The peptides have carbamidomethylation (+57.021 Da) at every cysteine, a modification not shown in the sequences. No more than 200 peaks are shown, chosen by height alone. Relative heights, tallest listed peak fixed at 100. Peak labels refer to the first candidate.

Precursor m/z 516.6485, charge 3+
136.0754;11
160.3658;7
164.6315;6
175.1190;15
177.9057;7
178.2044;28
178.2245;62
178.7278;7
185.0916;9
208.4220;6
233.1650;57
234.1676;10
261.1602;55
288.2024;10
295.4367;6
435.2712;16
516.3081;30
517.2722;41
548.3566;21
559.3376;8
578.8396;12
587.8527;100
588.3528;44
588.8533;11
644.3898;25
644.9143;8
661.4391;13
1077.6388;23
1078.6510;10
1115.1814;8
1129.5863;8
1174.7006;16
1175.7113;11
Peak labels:
y1 +R 175.1190
y2 +L 288.2024
y3 +F 435.2712
y4 +L 548.3566
y5 +L 661.4391
y8 +SSK(+114.04) 1077.6388
y9 +P 1174.7006
y9^2+ 587.8527
y10^2+ +I 644.3898
b2 +LF 261.1602
y9-H2O^2+ 578.8396
a2 233.1650
PS internal 185.0916
a2 M+1 234.1676
y9^2+ M+1 588.3528
y9^2+ M+2 588.8533
y8 M+1 1078.6510
y9 M+1 1175.7113
Candidates:
1. LFIPSSK(+114.04)LLFLR | 99%
Precursor mass error: +0.1 ppm
Cleavages seen: 8 of 11
Protein match: Serine/threonine-protein kinase SMG1 (SMG1, Q96Q15)
Protein positions: 523-534

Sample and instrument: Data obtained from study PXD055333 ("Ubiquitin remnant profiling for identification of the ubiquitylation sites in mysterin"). Source organism: Homo sapiens. Recorded for this sample: strain: HEK293T; material: cells; genotype: mysterin wild type overexpression; extract: K-ε-GG ubiquitin remnant peptide enrichment. Peptides were generated by digestion with trypsin. MS2 spectra: HCD, acquired on Orbitrap Fusion Lumos.